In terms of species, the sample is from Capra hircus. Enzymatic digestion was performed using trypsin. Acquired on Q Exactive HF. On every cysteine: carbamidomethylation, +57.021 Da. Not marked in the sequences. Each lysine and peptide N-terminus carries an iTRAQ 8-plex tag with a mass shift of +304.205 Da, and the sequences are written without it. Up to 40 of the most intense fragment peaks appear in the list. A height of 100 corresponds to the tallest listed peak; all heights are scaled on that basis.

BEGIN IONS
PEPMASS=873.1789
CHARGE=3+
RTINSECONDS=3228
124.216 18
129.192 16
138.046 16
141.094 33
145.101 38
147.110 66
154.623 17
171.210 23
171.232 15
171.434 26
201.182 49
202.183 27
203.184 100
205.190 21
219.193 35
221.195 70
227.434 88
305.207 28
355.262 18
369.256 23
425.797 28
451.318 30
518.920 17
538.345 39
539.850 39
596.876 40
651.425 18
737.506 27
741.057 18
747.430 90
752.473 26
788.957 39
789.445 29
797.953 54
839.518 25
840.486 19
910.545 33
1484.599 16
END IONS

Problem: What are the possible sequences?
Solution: KLLDNWDTLASTLSK (near certain)

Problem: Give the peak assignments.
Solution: 305.207 intact tag, 369.256 b1²⁺, 425.797 b2²⁺, 451.318 y1, 538.345 y2, 539.850 b4²⁺, 596.876 b5²⁺, 651.425 y3, 737.506 b1, 747.430 b7²⁺, 752.473 y4, 788.957 b8-H2O²⁺, 789.445 b8-NH3²⁺, 797.953 b8²⁺, 839.518 y5, 910.545 y6

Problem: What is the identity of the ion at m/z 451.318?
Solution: The signal at m/z 451.318 corresponds to y1, namely the last residue (K), charge 1+.

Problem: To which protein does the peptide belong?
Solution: Apolipoprotein A-I (APOA1, P15497, Bos taurus), residues 68 to 82; the same sequence is also encoded elsewhere (other genes: 5).

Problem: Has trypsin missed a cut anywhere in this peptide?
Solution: 1 skipped, after K1.